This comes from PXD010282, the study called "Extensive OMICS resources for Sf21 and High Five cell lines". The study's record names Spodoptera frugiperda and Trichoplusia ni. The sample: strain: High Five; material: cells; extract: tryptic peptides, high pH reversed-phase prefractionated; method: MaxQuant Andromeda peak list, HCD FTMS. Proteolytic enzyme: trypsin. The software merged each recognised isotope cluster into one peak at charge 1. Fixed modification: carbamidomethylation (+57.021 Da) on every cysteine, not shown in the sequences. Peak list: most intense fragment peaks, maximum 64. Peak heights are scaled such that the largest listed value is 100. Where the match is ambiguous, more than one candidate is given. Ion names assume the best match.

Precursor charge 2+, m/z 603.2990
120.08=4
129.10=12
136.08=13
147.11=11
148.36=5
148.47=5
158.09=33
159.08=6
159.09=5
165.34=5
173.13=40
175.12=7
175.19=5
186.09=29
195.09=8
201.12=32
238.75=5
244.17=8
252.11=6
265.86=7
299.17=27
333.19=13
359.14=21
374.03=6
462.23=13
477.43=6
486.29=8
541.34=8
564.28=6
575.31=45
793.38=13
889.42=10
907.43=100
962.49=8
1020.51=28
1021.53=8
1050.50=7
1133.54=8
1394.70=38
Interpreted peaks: 175.12 (y1 +R), 333.19 (y3 +SA), 462.23 (y4 +E), 575.31 (y5 +L), 793.38 (y6 +W(diox)), 907.43 (y7 +N), 1020.51 (y8 +L), 186.09 (b2 +NA), 299.17 (b3 +L), 889.42 (y7-H2O), 158.09 (a2), 159.08 (int. SA), 159.09 (immonium W)
First choice: NALNW(diox)LESAR, 0.90
Mods: dioxidation on W5
Calculated monoisotopic mass: 1204.5836 Da
Mass error: -0.2 ppm
Cleavages seen: 7 of 9
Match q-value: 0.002
Observed mass: 1204.583 Da
Order not fixed by the main ion series: N1-A2, S8-A9